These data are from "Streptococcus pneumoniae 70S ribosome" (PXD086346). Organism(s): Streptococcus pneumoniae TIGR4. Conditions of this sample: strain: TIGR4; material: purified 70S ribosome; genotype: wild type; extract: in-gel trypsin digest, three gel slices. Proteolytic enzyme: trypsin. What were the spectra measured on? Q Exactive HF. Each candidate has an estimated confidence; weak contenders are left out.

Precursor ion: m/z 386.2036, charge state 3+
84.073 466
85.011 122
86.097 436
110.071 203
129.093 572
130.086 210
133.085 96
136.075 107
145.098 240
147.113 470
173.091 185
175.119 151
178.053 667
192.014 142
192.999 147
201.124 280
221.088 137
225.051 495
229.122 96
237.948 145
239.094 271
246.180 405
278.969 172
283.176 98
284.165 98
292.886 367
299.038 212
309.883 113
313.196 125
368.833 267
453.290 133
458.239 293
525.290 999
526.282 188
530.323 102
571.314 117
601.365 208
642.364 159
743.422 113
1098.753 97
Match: GQDLTALSSHK
Posterior probability: 0.90
Modifications: none
Formula: C48H81N15O18
Calculated monoisotopic mass: 1155.5884 Da
Error: +0.5 ppm
Intensity explained: 19%
Bond coverage: 4 of 10
Protein match: Oligopeptide transport ATP-binding protein AmiE (amiE, P0A2U8)
Interpreted peaks:
  147.113 y1
  86.097 immonium L/I
  458.239 y4
  130.086 y1-NH3
  110.071 immonium H
  642.364 y6
  571.314 y5